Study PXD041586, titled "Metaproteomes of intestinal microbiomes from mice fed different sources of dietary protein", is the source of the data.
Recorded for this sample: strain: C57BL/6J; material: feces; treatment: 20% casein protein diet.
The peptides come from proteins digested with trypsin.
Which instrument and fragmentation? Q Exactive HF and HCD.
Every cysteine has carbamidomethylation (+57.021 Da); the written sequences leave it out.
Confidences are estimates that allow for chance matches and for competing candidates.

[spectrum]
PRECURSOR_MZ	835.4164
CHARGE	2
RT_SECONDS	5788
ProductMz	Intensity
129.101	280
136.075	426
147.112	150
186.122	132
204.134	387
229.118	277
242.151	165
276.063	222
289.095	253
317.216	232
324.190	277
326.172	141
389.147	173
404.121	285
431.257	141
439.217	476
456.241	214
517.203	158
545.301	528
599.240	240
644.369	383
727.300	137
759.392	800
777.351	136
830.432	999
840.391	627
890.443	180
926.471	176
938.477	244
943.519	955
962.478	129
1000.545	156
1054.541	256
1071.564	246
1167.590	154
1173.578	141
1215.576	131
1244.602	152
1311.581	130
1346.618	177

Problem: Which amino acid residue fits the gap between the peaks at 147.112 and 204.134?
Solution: A gap of 57.022 fits glycine (G), residue mass 57.021.

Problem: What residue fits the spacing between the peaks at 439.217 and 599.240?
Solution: A residue mass of 160.031, that of cysteine (C) with carbamidomethylation, matches the observed gap of 160.023.

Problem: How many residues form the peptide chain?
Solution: It contains 15 residues.

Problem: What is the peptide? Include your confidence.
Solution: (-17.03)-QVIDCQLADVNNLGK, 85%; alternatively (-17.03)-QVIDCQLADVNNIGK, 15%

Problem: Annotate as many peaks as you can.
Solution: y8 (830.43); y9 (943.52); y7 (759.39); b7 (840.39); y5 (545.30); b4 (439.22); y2 (204.13); y6 (644.37); int DCQ (404.12); y1-H2O (129.10); int ID (229.12); b3 (324.19); y10-NH3 (1054.54); int CQ (289.10); y10 (1071.56); b5 (599.24); y3 (317.22); int DC (276.06); y12 (1346.62); y9-NH3 (926.47); int IDC (389.15); int QL (242.15); int IDCQ (517.20); y1 (147.11); y4 (431.26); b6 (727.30); y2-H2O (186.12)

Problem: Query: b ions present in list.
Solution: b3, b4, b5, b6 and b7.

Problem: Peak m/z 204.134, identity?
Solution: The peak at m/z 204.134 is y2: the last 2 residues (GK), charge 1+.